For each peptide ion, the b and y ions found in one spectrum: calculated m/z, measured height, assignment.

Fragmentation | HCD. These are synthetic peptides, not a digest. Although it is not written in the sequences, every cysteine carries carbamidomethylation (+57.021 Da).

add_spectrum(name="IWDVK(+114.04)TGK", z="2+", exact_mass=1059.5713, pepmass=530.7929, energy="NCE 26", moz=np.array([147.113, 204.134, 300.171, 305.182, 415.198, 474.251, 514.266, 547.320, 646.388, 756.404, 761.415, 857.452, 914.473, 947.495]), rel_int=np.array([30, 30, 250, 60, 100, 160, 20, 120, 130, 20, 999, 10, 10, 360]), ion=["y1", "y2", "b2", "y3", "b3", "y7++", "b4", "y4", "y5", "b5", "y6", "b6", "b7", "y7"])

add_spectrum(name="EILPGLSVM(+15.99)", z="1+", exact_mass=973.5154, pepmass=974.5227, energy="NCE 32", moz=np.array([166.053, 243.134, 265.122, 352.154, 465.238, 510.292, 619.312, 623.376, 732.396]), rel_int=np.array([200, 100, 90, 110, 60, 60, 999, 50, 90]), ion=["y1", "b2", "y2", "y3", "y4", "b5", "y6", "b6", "y7"])

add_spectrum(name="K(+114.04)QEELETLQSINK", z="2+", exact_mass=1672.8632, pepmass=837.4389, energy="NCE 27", moz=np.array([261.156, 371.204, 461.272, 500.246, 589.330, 629.289, 702.414, 742.373, 803.462, 871.416, 932.505, 1045.589, 1085.547, 1174.631, 1213.606, 1303.674, 1431.733]), rel_int=np.array([440, 420, 470, 400, 260, 220, 210, 200, 310, 230, 430, 240, 240, 430, 200, 999, 230]), ion=["y2", "b2", "y4", "b3", "y5", "b4", "y6", "b5", "y7", "b6", "y8", "y9", "b8", "y10", "b9", "y11", "y12"])

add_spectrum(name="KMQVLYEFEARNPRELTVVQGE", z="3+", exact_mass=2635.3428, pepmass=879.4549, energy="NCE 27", moz=np.array([148.060, 205.082, 260.143, 333.140, 388.201, 487.270, 600.354, 734.897, 872.952, 874.452, 937.474, 1019.005, 1075.547, 1103.078, 1125.082, 1152.612, 1189.111, 1216.641, 1254.631]), rel_int=np.array([154, 307, 154, 231, 154, 154, 154, 461, 231, 461, 154, 615, 769, 154, 538, 461, 999, 231, 922]), ion=["y1", "y2", "b2", "y3", "b3", "b4", "b5", "y13++", "y15++", "y8", "y16++", "y17++", "y18++", "b18++", "y19++", "b19++", "y20++", "b20++", "y21++"])

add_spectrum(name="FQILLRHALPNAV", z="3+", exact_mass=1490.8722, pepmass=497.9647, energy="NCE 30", moz=np.array([118.086, 189.123, 276.134, 389.218, 400.219, 454.777, 490.295, 502.302, 546.837, 595.364, 615.386, 652.385, 687.904, 771.488, 908.547, 979.584, 1092.668]), rel_int=np.array([639, 250, 539, 180, 70, 150, 669, 20, 999, 100, 20, 959, 310, 60, 50, 110, 460]), ion=["y1", "y2", "b2", "b3", "y4", "b7++", "b8++", "b4", "b9++", "b10++", "b5", "b11++", "b12++", "b6", "b7", "b8", "b9"])

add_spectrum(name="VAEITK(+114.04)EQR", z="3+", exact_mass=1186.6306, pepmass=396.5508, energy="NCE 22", moz=np.array([171.113, 175.119, 300.155, 303.178, 337.683, 388.206, 413.239, 432.220, 443.237, 444.749, 509.270, 544.788, 674.358, 775.406, 885.468, 888.490]), rel_int=np.array([480, 140, 150, 250, 130, 430, 60, 410, 160, 470, 460, 999, 200, 529, 30, 140]), ion=["b2", "y1", "b3", "y2", "y4++", "y5++", "b4", "y3", "b7++", "y6++", "y7++", "y8++", "y4", "y5", "b7", "y6"])

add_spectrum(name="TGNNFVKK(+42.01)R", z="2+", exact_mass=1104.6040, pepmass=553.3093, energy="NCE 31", moz=np.array([159.076, 175.119, 273.119, 345.224, 360.232, 387.162, 417.253, 473.319, 474.275, 502.785, 534.231, 572.388, 719.456, 833.499, 931.500, 947.542]), rel_int=np.array([290, 470, 160, 589, 40, 140, 210, 759, 669, 729, 200, 999, 789, 420, 60, 160]), ion=["b2", "y1", "b3", "y2", "y5++", "b4", "y6++", "y3", "y7++", "y8++", "b5", "y4", "y5", "y6", "b8", "y7"])

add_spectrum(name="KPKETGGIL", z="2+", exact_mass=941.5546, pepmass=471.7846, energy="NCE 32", moz=np.array([132.102, 226.155, 245.186, 349.695, 354.250, 406.237, 483.293, 584.340, 641.362, 698.383, 717.414, 811.467, 814.467]), rel_int=np.array([629, 160, 80, 60, 40, 130, 50, 50, 60, 999, 50, 689, 190]), ion=["y1", "b2", "y2", "b7++", "b3", "b8++", "b4", "b5", "b6", "b7", "y7", "b8", "y8"])

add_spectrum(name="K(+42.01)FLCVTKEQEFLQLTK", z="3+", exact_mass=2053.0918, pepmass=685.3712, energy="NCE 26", moz=np.array([147.113, 248.160, 318.181, 361.245, 431.265, 489.303, 524.778, 588.808, 591.296, 602.387, 632.351, 653.329, 682.875, 690.364, 726.863, 732.409, 749.456, 783.405, 791.412, 812.424, 847.435, 868.966, 878.498, 942.500, 1006.557, 1048.550, 1135.599, 1263.694, 1364.742]), rel_int=np.array([40, 50, 250, 40, 130, 40, 40, 40, 40, 40, 70, 40, 160, 40, 30, 140, 90, 30, 30, 519, 30, 999, 110, 290, 60, 20, 80, 20, 30]), ion=["y1", "y2", "b2", "y3", "b3", "y4", "b8++", "b9++", "b4", "y5", "y10++", "b10++", "y11++", "b5", "b11++", "y12++", "y6", "b12++", "b6", "y13++", "b13++", "y14++", "y7", "y15++", "y8", "b8", "y9", "y10", "y11"])

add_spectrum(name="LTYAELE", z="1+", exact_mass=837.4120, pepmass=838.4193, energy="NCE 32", moz=np.array([148.060, 215.139, 261.145, 378.202, 390.187, 449.239, 461.224, 578.282, 624.288, 691.366]), rel_int=np.array([446, 935, 978, 659, 106, 999, 149, 723, 64, 85]), ion=["y1", "b2", "y2", "b3", "y3", "b4", "y4", "b5", "y5", "b6"])

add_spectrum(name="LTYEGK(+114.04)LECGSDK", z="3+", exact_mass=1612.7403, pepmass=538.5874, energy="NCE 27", moz=np.array([147.113, 215.139, 262.140, 283.616, 348.137, 349.172, 378.202, 404.679, 406.193, 507.245, 525.748, 554.259, 564.266, 566.224, 618.780, 695.266, 700.312, 750.835, 806.404, 808.351, 919.488, 1050.488, 1107.510, 1236.552]), rel_int=np.array([60, 380, 60, 30, 30, 50, 10, 20, 170, 30, 130, 390, 10, 380, 210, 450, 999, 549, 70, 460, 20, 40, 250, 80]), ion=["y1", "b2", "y2", "y5++", "y6++", "y3", "b3", "y7++", "y4", "b4", "y8++", "y9++", "b5", "y5", "y10++", "y6", "y11++", "y12++", "b6", "y7", "b7", "y8", "y9", "y10"])